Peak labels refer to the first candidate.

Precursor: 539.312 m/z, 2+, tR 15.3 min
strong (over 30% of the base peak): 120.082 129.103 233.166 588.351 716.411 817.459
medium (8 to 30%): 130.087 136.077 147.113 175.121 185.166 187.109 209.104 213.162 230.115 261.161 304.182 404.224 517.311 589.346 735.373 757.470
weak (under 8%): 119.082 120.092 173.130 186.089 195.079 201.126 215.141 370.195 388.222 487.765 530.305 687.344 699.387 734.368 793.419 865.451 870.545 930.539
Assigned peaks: y(1) (175.12), y(3) (404.22), y(4) (517.31), y(5) (588.35), y(6) (716.41), y(7) (817.46), y(8) (930.54), b(2) (261.16), y(6)-NH3 (699.39), a(2) (233.17), prec-H2O^2 (530.31), int. LT (215.14), int. TQ (230.12), imm F (120.08)
Shortlist:
- FLTQALTQR (99%)
Explained intensity: 64%
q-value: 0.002
Protein's organism: Homo sapiens
Order not shown by the fragments: T7-Q8

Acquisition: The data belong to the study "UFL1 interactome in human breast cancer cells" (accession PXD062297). Sample source (organism): Homo sapiens. Protein cleavage by trypsin. Instrument and fragmentation method: Q Exactive, HCD.